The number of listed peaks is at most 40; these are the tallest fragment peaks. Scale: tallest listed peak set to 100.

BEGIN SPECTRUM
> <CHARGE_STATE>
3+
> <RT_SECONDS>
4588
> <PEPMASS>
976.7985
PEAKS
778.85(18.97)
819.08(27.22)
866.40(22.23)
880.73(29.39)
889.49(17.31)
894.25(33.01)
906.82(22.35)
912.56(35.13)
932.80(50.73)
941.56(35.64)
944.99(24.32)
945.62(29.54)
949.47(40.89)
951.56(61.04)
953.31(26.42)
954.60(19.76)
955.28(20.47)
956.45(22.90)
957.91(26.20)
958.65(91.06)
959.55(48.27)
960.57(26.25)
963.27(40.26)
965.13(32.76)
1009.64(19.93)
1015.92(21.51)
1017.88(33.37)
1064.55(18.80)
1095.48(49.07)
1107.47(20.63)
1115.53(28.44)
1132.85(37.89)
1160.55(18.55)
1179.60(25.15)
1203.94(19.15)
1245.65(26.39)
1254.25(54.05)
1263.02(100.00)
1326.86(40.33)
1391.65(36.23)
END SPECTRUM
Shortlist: {"KDITNDEDYNISDLLDLGDDFIQEK": "90%"}
Mods: none
Elemental formula: C126H194N30O50
Matched intensity: 33%
Stretches of unproven order: K1-L14, F21-I22, Q23-E24
Peaks accounted for: 819.08 -> b14^2+, 866.40 -> b15-18^2+, 894.25 -> y7, 932.80 -> b16^2+, 951.56 -> y8, 1017.88 -> b18^2+, 1064.55 -> y9, 1132.85 -> b20^2+, 1179.60 -> y10, 1263.02 -> b22^2+, 1391.65 -> b24^2+

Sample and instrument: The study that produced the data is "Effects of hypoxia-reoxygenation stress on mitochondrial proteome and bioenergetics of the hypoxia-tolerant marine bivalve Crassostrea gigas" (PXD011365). In terms of species, the sample is from Magallana gigas. The sample: material: gill mitochondria. Enzyme used for proteolysis: trypsin. Precursor fragmentation: CID. Low-resolution MS/MS; allow 0.5 m/z on fragment masses.